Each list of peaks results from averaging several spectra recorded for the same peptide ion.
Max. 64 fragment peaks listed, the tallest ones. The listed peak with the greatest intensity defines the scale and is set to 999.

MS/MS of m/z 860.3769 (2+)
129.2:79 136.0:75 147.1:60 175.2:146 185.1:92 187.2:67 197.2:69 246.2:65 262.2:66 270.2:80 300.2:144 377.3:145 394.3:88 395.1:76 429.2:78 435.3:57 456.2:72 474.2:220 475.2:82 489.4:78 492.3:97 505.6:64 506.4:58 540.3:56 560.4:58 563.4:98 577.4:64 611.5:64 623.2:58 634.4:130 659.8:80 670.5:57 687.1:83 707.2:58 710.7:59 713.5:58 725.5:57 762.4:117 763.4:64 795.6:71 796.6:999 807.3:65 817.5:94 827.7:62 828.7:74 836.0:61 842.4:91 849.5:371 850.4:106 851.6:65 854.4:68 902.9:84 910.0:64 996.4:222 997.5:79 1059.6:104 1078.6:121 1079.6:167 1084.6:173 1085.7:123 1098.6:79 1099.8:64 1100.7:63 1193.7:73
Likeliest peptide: IADYNM[Oxidation]FSQAADMAR 0.99
Mods: oxidation on M6
Chemical formula: C72H110N20O25S2
Calculated monoisotopic mass: 1718.7392 Da
Explained intensity: 38%
Backbone bonds with an ion: 12 of 14
Order taken from the database: I1-A2, Y4-N5
Interpreted peaks:
ion	m/z
y1	175.2
y2	246.2
y3	377.3
y4	492.3
y5	563.4
y6	634.4
y7	762.4
y8	849.5
y9	996.4
b2	185.1
b3	300.2
b5	577.4
y4-H2O	474.2
b5-NH3	560.4
b6-NH3	707.2
b7-NH3	854.4
a4	435.3
imm. Y	136.0
y4-H2O iso1	475.2
y7 iso1	763.4
y8 iso1	850.4
y9 iso1	997.5

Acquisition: Derived from Zea mays. Peptide fragmentation: HCD. Fragments were measured at unit resolution, so match them within 0.5 m/z.